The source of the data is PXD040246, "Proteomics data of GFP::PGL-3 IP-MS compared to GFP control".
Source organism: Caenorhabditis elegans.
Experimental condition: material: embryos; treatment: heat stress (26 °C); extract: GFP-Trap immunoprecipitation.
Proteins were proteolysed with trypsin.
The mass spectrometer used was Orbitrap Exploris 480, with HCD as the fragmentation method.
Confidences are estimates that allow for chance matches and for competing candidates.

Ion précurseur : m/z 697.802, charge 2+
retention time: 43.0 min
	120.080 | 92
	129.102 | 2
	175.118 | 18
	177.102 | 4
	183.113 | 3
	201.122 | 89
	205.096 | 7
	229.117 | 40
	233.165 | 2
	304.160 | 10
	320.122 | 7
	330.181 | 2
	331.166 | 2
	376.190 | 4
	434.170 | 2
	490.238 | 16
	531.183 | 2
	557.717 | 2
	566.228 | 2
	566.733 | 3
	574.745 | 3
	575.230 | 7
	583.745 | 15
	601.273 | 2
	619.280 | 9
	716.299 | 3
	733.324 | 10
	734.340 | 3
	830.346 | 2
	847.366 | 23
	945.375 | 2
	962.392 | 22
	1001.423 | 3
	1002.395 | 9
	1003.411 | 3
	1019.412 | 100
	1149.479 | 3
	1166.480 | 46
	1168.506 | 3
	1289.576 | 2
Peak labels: 175.118 -> y1, 304.160 -> y2, 490.238 -> y3, 619.280 -> y4, 733.324 -> y5, 847.366 -> y6, 962.392 -> y7, 1019.412 -> y8, 1166.480 -> y9, 583.745 -> y9^2+, 229.117 -> b2, 601.273 -> y4-H2O, 716.299 -> y5-NH3, 830.346 -> y6-NH3, 1002.395 -> y8-NH3, 575.230 -> y9-NH3^2+, 201.122 -> a2, 177.102 -> FG-CO internal, 205.096 -> FG internal, 320.122 -> FGD internal, 120.080 -> imm(F)
Candidate: DLFGDNNEWER, 99%
Modified residues: none
Elemental formula: C60H83N17O22
Monoisotopic mass: 1393.5899 Da
Bond coverage: 9 of 10
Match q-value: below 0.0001
Species: Caenorhabditis elegans
Neutral mass: 1393.589 Da
Residues whose order the peaks leave open: D1-L2